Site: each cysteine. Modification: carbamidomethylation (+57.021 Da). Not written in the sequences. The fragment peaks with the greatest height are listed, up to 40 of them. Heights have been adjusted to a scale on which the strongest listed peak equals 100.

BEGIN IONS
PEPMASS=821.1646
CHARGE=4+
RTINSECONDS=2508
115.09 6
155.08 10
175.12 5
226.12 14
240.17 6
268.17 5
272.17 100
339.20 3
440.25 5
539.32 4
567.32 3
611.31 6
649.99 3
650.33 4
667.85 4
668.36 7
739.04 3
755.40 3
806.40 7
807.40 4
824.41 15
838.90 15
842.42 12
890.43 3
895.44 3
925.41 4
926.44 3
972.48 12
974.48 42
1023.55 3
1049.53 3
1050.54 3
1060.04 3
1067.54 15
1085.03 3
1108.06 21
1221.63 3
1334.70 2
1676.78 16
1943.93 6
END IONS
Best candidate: TPIQVESSPQPGLPAGEQLEGLKHAQDSDPR - good
Modifications: none; Formula: C140H225N41O50; Calculated monoisotopic mass: 3280.6324 Da; Precursor mass error: -0.9 ppm; Protein match: Cell division cycle-associated protein 3 (CDCA3, Q99618); Taxon: Homo sapiens; Measured neutral mass: 3280.629 Da; Stretches of unproven order: T1-Q4, P9-Q10, P11-L13, P14-A15, G16-K23, H24-D29
Fragment matches: y1 (175.12) | y2 (272.17) | y8 (925.41) | y16(2+) (890.43) | y18(2+) (974.48) | y18(3+) (649.99) | y21(2+) (1108.06) | y21(3+) (739.04) | b4 (440.25) | b5 (539.32) | b6 (668.36) | b7 (755.40) | b8 (842.42) | b10 (1067.54) | b13 (1334.70) | y20-H2O(2+) (1050.54) | b8-H2O (824.41) | b10-H2O (1049.53) | int. PG (155.08) | int. PQ (226.12) | int. PGL (268.17) | int. PIQ (339.20) | int. PIQVE (567.32)

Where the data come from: Sampled organism(s): Homo sapiens. enzyme=trypsin. Precursor fragmentation: HCD.